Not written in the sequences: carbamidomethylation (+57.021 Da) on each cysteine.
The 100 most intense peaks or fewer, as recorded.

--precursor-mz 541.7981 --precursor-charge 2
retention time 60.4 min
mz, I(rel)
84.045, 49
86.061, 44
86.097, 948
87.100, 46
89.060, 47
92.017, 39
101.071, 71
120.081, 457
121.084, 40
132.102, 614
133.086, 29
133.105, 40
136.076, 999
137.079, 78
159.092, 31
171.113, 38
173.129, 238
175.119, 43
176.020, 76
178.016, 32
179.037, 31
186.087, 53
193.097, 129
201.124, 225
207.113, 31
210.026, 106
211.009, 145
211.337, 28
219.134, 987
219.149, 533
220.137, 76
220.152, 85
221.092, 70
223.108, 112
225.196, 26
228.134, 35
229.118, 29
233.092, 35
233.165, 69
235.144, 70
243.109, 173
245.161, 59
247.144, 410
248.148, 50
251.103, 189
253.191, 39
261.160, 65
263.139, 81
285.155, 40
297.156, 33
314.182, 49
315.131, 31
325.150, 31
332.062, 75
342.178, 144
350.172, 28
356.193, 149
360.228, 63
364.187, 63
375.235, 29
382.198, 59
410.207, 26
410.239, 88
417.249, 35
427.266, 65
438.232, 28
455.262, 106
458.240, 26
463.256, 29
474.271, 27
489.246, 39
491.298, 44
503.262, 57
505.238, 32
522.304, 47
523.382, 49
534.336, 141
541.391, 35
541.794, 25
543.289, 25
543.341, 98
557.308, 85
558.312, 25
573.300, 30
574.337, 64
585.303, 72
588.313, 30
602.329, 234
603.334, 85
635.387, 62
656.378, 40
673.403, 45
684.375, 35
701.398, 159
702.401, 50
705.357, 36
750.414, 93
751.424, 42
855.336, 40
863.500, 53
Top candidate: VFLGGQVYSL
How sure: 99%
Cleavages seen: 8 of 9 | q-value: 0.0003 | Source protein: Slr1557 protein (slr1557, P74588) | Species: Synechocystis sp. | Measured neutral mass: 1081.582 Da | Order not shown by the fragments: V1-F2
Assigned peaks: 84.05 imm(Q-NH3) | 86.10 imm(L/I) | 87.10 imm(L/I) 13C | 101.07 imm(Q) | 120.08 imm(F) | 121.08 imm(F) 13C | 132.10 y1 | 133.11 y1 13C | 136.08 imm(Y) | 137.08 imm(Y) 13C | 171.11 internal-LG | 186.09 internal-GQ | 201.12 y2-H2O | 219.13 y2 | 219.15 a2 | 220.14 y2 13C | 220.15 a2 13C | 223.11 internal-YS-CO | 228.13 internal-QV | 233.09 internal-YS-H2O | 233.17 internal-FL-CO | 235.14 internal-VY-CO | 243.11 internal-GGQ | 247.14 b2 | 248.15 b2 13C | 251.10 internal-YS | 261.16 internal-FL | 263.14 internal-VY | 285.16 internal-GQV | 342.18 internal-GGQV | 350.17 internal-VYS | 356.19 internal-LGGQ | 360.23 b3 | 364.19 y3-H2O | 382.20 y3 | 417.25 b4 | 463.26 y4-H2O | 474.27 b5 | 541.79 precursor^2 | 574.34 a6 | 585.30 b6-NH3 | 602.33 b6 | 603.33 b6 13C | 673.40 a7 | 684.38 b7-NH3 | 701.40 b7 | 702.40 b7 13C | 705.36 y7-H2O
Probable co-eluting peptide: GYLDLFLSR, 2+, precursor 542.29. Ions: 175.12 y1 | 221.09 b2 | 375.24 y3 | 522.30 y4 | 635.39 y5 | 750.41 y6 | 863.50 y7

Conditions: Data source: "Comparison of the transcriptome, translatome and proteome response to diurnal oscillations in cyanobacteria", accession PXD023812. This one is from Synechocystis sp. PCC 6803 substr. GT-I. The study asks why oscillating transcription under day-night cycles does not translate into oscillating protein levels in cyanobacteria. Synechocystis sp. PCC 6803 was grown in a turbidostat photobioreactor under an artificial sinusoidal day-night light regime and sampled at five diurnal time points in duplicate. The runs are the shotgun proteomics layer of a transcriptome, translatome and proteome comparison. Recorded for this sample: strain: PCC 6803 substrain GT-I; material: cells; medium: BG-11; setting: turbidostat photobioreactor, artificial day-night light regime, 7% CO2. The digestion used trypsin. Fragment spectra were generated by HCD and measured on Q Exactive HF.